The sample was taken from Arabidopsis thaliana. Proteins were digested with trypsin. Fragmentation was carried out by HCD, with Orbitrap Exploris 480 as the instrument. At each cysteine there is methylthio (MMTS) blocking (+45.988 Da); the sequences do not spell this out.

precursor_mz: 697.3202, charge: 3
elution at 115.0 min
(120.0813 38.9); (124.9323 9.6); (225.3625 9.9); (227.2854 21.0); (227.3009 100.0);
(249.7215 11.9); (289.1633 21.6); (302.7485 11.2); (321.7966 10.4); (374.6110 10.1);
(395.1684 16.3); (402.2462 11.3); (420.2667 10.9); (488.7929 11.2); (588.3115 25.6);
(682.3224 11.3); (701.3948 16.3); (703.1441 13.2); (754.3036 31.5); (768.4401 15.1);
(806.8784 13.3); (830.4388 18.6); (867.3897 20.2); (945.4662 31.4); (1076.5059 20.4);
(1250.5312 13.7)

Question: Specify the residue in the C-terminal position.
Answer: R = arginine.

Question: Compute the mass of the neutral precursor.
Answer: With 1.00728 as the proton mass, (m/z − 1.00728) × 3 = 2088.939 Da.

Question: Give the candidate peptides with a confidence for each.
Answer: EHQPCIIFMDEIDAIGGR
Match probability: 99%
Competing matches: -

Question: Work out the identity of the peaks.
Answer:
mz,ion
289.1633,y(3)
402.2462,y(4)
588.3115,y(6)
701.3948,y(7)
830.4388,y(8)
945.4662,y(9)
1076.5059,y(10)
395.1684,b(3)
754.3036,b(6)
867.3897,b(7)
120.0813,Imm-F

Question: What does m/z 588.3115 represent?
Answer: The peak at m/z 588.3115 is assigned to y(6), which represents the last 6 residues (DAIGGR), charge 1+.

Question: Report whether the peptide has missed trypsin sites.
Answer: None present.